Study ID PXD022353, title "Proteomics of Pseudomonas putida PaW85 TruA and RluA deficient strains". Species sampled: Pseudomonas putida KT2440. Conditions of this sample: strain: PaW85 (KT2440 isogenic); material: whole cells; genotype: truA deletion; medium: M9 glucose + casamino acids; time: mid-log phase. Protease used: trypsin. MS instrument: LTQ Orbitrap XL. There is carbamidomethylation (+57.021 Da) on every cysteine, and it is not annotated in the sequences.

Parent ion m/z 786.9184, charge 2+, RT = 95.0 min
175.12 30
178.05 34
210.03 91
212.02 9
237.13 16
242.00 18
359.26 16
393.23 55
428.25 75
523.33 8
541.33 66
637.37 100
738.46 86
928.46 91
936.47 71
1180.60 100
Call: VHRPAYPDYVSIR [0.90]
Elemental formula: C72H109N21O19; Monoisotopic mass: 1571.8209 Da; Matched intensity: 43%; Bond coverage: 4 of 12; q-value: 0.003; Taxon: Pseudomonas putida; Precursor neutral mass: 1571.822 Da; Order taken from the database: V1-H2, P4-D8, Y9-I12
Fragment ions:
  175.12 y1+
  637.37 y5+
  1180.60 y10+
  237.13 b2+
  393.23 b3+
  936.47 b8+